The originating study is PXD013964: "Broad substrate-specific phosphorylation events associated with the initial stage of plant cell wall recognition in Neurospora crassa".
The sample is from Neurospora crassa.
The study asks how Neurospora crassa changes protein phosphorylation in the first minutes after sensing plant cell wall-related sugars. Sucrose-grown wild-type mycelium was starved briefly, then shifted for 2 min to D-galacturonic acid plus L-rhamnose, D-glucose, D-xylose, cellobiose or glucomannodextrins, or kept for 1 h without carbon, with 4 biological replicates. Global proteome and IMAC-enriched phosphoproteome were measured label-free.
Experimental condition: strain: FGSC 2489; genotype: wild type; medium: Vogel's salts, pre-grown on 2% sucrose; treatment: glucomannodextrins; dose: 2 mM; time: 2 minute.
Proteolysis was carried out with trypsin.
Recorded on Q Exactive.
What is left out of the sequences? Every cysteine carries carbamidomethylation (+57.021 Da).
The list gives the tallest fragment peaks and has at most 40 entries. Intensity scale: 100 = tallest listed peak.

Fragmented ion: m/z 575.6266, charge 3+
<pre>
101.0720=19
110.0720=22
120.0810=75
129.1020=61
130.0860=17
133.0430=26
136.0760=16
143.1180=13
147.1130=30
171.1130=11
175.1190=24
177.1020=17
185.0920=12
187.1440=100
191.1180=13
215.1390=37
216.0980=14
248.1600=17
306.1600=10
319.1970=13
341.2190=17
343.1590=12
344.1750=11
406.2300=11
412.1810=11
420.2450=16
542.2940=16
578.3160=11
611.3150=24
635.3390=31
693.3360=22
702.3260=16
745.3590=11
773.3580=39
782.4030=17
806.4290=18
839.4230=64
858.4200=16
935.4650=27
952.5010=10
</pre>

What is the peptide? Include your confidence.
KAPSSACALGFSQTATK
Confidence: firm

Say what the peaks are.
101.0720: Q immonium
120.0810: F immonium
129.1020: y1-H2O
130.0860: y1-NH3
133.0430: C(cam) immonium
143.1180: int. LG-CO
147.1130: y1
171.1130: int. LG
185.0920: int. PS
216.0980: int. SQ
248.1600: y2
319.1970: y3
343.1590: int. APSS
420.2450: y4
542.2940: b6
635.3390: y6
702.3260: b7
773.3580: b8
782.4030: y7
839.4230: y8
952.5010: y9